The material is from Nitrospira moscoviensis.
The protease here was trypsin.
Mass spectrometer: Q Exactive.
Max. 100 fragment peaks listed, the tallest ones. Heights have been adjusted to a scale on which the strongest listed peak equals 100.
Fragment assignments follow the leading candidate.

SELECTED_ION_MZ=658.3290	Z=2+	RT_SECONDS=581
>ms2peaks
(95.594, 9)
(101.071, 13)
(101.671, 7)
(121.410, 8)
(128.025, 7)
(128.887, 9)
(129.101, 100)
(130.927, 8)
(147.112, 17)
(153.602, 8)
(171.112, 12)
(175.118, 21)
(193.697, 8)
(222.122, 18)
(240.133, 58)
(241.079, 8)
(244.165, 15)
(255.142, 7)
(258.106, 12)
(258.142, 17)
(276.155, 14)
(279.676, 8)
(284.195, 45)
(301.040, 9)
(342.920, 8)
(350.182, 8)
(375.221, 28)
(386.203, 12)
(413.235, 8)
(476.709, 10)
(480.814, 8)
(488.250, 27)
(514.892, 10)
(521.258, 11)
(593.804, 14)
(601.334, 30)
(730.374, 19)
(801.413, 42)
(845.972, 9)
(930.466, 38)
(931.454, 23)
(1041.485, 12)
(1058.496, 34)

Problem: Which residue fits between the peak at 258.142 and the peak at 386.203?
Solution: Taking the difference yields 128.061, in agreement with glutamine (Q), residue mass 128.059.

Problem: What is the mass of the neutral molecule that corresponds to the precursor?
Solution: 1314.643 Da, from (m/z − 1.00728) × 2.

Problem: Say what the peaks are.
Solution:
mz,ion
175.118,y1 +R
488.250,y4 +AQN
601.334,y5 +I
730.374,y6 +E
801.413,y7 +A
930.466,y8 +E
1058.496,y9 +Q
593.804,y10^2+ +K
258.142,b2 +EK
386.203,b3 +Q
1041.485,y9-NH3
240.133,b2-H2O
101.071,imm Q

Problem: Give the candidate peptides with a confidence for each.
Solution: EKQEAEIAQNR (99%)

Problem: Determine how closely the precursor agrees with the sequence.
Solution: By calculation the m/z is 658.3337, which means an error of -7.1 ppm.

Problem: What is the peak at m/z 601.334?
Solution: m/z 601.334 = y5; the last 5 residues (IAQNR), charge 1+.

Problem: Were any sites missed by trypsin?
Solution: 1, located after K2.